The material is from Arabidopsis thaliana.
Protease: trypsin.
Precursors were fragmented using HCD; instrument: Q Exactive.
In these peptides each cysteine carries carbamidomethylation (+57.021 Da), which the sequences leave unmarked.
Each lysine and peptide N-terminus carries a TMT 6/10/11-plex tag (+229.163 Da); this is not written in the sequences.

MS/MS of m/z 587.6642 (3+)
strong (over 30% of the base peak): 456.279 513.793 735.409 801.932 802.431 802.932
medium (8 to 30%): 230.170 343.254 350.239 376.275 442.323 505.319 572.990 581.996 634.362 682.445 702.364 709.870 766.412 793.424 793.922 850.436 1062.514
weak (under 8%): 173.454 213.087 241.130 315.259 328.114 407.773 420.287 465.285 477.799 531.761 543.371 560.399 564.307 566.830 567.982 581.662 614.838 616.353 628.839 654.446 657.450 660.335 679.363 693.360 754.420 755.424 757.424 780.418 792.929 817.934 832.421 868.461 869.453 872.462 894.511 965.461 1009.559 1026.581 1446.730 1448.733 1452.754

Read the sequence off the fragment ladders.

A precursor at m/z 587.6642 with charge 3+ means a neutral mass of 1759.971 Da.

Beginning at water plus a proton (19.018), read the y ions from the C-terminus:
y1 376.275: +357.257 = K(+229.16)
y2 505.319: +129.044 = E
y3 634.362: +129.043 = E
y4 735.409: +101.047 = T
y5 850.436: +115.027 = D
y6 965.461: +115.025 = D
y7 1062.514: +97.053 = P
Beyond the last y ion, up to the whole peptide (MH+): 698.46 = an open gap

b fragments, read from the N-terminus, starting with one proton (1.007):
b1 343.254: +342.247 = L/I with the terminal +229.16
b2 442.323: +99.069 = V
b3 543.371: +101.048 = T
b ion 1026.581: +483.210 = an open gap

Across the two ladders, b 543.371 to the complement of y 1062.514: 156.10 = R

Spectrum assigned to LVTRPDDTEEK (calc. 1759.972 Da). Telling L from I takes more than these masses.

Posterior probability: 99%
Matched peaks:
213.09,int PD
230.17,cleaved tag
315.26,a(1)
328.11,int PDD
343.25,b(1)
350.24,b(4)^2+
376.28,y(1)
442.32,b(2)
456.28,b(6)^2+
505.32,y(2)
513.79,b(7)^2+
531.76,y(7)^2+
543.37,b(3)
581.66,prec-H2O^3+
582.00,prec-H2O^3+ isotope
616.35,y(3)-H2O
628.84,b(9)^2+
634.36,y(3)
660.34,y(9)^2+
682.45,b(4)-NH3
693.36,b(10)^2+
709.87,y(10)^2+
735.41,y(4)
832.42,y(5)-H2O
850.44,y(5)
965.46,y(6)
1009.56,b(7)-NH3
1026.58,b(7)
1062.51,y(7)